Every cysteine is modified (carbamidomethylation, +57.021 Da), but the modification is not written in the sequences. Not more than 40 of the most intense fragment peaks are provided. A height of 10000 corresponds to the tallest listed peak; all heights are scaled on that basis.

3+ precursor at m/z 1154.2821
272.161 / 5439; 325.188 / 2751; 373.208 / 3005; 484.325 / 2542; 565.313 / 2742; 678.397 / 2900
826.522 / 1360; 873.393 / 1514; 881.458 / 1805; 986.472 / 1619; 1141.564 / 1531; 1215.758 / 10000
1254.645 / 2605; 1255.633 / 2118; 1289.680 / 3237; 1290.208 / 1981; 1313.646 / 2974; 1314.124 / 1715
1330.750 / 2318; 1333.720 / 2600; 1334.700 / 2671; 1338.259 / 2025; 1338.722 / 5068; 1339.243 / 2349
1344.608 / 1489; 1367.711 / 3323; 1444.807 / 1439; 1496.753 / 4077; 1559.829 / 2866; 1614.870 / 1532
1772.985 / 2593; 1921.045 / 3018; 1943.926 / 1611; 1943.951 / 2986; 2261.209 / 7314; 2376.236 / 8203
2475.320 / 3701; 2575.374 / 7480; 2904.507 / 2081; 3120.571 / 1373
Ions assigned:
* 272.161 = b3
* 325.188 = b4-H2O
* 826.522 = y7
* 1215.758 = y10
* 1330.750 = y11
* 1444.807 = y12
* 1559.829 = y30^2+
* 1772.985 = y16
* 2261.209 = y21
* 2376.236 = y22
* 2475.320 = y23
What it could be:
1. SIAAGGTDIVTVDGANVFTGGLNN[+0.9840]YLLRPIIAEK | 85%
Modifications: deamidation on N24
Mass error: -0.1 ppm
Share of listed intensity explained: 39%
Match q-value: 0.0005
Species: Danio rerio
Order not fixed by the main ion series: S1-A3, G5-T11, G14-F18, T19-L22, Y25-L27, R28-K34

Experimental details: Taxon: Danio rerio. The study asks how Notch signaling affects bone regeneration after mandibular injury in zebrafish, using pharmacological Notch inhibition and conditional transgenic Notch stimulation. Proteomics of the regenerating mandible tissue was used to examine how Notch shapes the metabolic landscape of the callus. Sample conditions: material: regenerating mandible tissue. The proteins had been digested by trypsin. Analysis was carried out on Q Exactive HF. Fragment m/z values are singly charged equivalents where a charge could be assigned, and as recorded otherwise.